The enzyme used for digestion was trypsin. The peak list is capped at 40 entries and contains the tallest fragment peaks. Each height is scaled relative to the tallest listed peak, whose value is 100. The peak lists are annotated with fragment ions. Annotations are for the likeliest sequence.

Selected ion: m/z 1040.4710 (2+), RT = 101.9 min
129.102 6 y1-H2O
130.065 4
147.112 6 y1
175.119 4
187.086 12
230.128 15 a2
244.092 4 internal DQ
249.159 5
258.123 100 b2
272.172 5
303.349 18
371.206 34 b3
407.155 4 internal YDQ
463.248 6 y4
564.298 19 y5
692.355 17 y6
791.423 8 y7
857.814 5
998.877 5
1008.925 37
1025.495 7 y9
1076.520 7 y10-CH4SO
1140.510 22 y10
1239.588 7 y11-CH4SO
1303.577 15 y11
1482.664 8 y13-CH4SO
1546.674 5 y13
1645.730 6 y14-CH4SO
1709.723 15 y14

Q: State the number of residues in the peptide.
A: Residues: 17.

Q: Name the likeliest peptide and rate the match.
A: AWIYDQYDSM(ox)VQTNTTK [99%]

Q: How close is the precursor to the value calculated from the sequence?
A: Taking 1040.4700 as the calculated m/z, the error equals +0.9 ppm.